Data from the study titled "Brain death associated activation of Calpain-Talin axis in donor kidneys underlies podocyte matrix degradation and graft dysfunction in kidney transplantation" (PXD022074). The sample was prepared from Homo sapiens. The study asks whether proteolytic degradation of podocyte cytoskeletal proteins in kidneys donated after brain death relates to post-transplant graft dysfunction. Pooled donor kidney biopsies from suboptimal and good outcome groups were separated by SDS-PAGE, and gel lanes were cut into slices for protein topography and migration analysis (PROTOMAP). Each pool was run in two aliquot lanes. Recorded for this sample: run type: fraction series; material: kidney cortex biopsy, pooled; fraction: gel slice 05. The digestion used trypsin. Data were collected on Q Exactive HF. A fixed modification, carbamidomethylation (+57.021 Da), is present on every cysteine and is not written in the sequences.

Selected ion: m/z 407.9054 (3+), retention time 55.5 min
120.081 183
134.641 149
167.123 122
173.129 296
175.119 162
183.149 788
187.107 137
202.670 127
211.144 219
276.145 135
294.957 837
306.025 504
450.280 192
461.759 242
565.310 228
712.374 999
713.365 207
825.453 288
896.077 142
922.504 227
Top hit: VSLPLFDFKR
Assignment confidence: 0.99
Modified residues: none
Elemental formula: C59H92N14O14
Calculated mass: 1220.6917 Da
Precursor mass error: +2.1 ppm
Cleavages seen: 7 of 9
Protein's organism: Homo sapiens
Observed mass: 1220.694 Da
Ions assigned:
F immonium: 120.081
y1: 175.119
int LP-CO: 183.149
b2: 187.107
int LP: 211.144
y3: 450.280
y7^2: 461.759
y4: 565.310
y5: 712.374
y6: 825.453
y7: 922.504